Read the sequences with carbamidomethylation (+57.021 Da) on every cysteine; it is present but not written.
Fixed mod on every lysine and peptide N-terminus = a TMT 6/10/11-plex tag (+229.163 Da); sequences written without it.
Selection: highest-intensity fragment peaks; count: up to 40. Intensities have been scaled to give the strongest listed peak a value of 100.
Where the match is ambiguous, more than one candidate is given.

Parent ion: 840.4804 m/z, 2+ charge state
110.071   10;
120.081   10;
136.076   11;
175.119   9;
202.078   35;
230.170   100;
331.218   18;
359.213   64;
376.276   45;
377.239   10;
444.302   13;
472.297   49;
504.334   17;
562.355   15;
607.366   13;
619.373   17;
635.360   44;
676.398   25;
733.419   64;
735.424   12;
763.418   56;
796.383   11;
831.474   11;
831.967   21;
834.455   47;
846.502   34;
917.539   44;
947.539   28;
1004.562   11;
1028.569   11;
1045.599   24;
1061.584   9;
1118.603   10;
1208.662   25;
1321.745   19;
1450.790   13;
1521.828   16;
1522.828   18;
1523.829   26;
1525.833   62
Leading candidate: ELYQALGGGWK
Certainty: very strong
Modifications: only the fixed ones | Chemical formula: C73[13C]8H124N16[15N]2O20 | Theoretical neutral mass: 1678.9448 Da | Intensity explained: 78% | Cleavages seen: 10 of 10 | Residues whose order the peaks leave open: none
Annotated peaks: 136.076 (immonium Y) | 230.170 (whole tag) | 331.218 (a1) | 359.213 (b1) | 376.276 (y1) | 444.302 (a2) | 472.297 (b2) | 562.355 (y2) | 607.366 (a3) | 619.373 (y3) | 635.360 (b3) | 676.398 (y4) | 733.419 (y5) | 735.424 (a4) | 763.418 (b4) | 831.474 (precursor-H2O++) | 831.967 (precursor-NH3++) | 834.455 (b5) | 846.502 (y6) | 917.539 (y7) | 947.539 (b6) | 1004.562 (b7) | 1028.569 (y8-NH3) | 1045.599 (y8) | 1061.584 (b8) | 1118.603 (b9) | 1208.662 (y9) | 1321.745 (y10)

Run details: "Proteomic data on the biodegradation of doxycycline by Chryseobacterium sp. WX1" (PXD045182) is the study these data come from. Material from Chryseobacterium sp. P567 was analysed. Sample details: strain: WX1; material: cells; time: 24 h; medium: doxycycline degradation medium. The digesting enzyme was trypsin. Note that the data were acquired on Orbitrap Exploris 480 with HCD fragmentation.